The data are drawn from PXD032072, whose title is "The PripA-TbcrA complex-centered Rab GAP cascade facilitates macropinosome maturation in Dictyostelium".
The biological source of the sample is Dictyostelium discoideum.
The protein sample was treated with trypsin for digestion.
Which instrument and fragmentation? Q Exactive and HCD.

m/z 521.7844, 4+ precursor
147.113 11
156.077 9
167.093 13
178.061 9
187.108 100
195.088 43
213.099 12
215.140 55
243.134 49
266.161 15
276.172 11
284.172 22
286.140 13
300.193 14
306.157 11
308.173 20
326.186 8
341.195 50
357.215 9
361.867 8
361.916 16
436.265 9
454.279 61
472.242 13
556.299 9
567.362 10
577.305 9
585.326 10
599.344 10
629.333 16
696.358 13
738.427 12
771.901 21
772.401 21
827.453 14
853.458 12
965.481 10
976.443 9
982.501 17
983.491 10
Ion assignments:
147.113 y1
167.093 GH-CO internal
195.088 GH internal
215.140 a2
243.134 b2
266.161 y2-H2O
276.172 FK internal
284.172 y2
286.140 GID internal
300.193 LK[Carboxymethyl] internal
308.173 LGH internal
341.195 y3
357.215 LK[Carboxymethyl]G internal
436.265 y4-H2O
454.279 y4
472.242 K[Carboxymethyl]GID internal
567.362 y5
599.344 b5
629.333 y11++
738.427 y7
771.901 y14++
772.401 y14++ 13C
827.453 b7
853.458 y8
982.501 y9
Candidates: {"IELK[Carboxymethyl]GIDFKEDGNILGHK": 0.75}
Neutral mass: 2083.108 Da